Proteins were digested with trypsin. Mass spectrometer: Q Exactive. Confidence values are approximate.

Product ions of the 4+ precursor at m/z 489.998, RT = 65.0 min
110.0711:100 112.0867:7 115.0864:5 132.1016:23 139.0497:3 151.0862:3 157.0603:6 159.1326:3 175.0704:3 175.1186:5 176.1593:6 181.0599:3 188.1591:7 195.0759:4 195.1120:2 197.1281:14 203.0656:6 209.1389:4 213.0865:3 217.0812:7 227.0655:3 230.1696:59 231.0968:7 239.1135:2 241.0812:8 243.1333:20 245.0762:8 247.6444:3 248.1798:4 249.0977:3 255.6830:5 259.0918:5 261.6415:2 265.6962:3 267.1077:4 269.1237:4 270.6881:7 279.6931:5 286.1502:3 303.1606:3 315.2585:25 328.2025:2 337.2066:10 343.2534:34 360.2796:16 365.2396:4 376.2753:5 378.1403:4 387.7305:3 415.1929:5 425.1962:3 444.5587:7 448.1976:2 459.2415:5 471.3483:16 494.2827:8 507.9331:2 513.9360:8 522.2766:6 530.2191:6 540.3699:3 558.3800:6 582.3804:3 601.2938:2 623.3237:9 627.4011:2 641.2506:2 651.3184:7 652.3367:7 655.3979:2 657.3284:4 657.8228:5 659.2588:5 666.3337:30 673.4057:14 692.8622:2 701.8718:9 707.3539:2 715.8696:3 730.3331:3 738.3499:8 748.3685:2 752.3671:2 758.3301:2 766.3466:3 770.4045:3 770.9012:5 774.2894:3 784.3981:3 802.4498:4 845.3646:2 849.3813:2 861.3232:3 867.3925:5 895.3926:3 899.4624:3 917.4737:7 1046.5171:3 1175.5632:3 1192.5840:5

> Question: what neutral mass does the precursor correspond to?
1955.963 Da = 4 × (m/z − 1.00728).

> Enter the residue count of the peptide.
14 residues in total.

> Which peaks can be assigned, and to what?
132.1016 = y(1); 471.3483 = b(2); 558.3800 = b(3); 279.6931 = b(3)^2; 673.4057 = b(4); 337.2066 = b(4)^2; 802.4498 = b(5); 917.4737 = b(6); 459.2415 = b(6)^2; 1046.5171 = b(7); 1175.5632 = b(8); 666.3337 = b(9)^2; 444.5587 = b(9)^3; 715.8696 = b(10)^2; 784.3981 = b(11)^2; 243.1333 = y(2)-H2O; 540.3699 = b(3)-H2O; 270.6881 = b(3)-H2O^2; 655.3979 = b(4)-H2O; 328.2025 = b(4)-H2O^2; 899.4624 = b(6)-H2O; 657.3284 = b(9)-H2O^2; 657.8228 = b(9)-NH3^2; 707.3539 = b(10)-NH3^2; 415.1929 = int EER; 522.2766 = int ERVH; 530.2191 = int DEER; 110.0711 = imm H; 112.0867 = imm R-NH3; 230.1696 = intact tag

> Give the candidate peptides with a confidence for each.
LK(+229.16)SDEDEERVHEEL [near certain]

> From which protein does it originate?
Peptidyl-prolyl cis-trans isomerase FKBP10 (FKBP10, Q96AY3), residues 569 to 582.

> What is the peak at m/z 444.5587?
m/z 444.5587, ion b(9)^3, the first 9 residues (LKSDEDEER), charge 3+.

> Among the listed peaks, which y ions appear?
y1.

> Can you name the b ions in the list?
b2, b3, b4, b5, b6, b7, b8, b9, b10 and b11.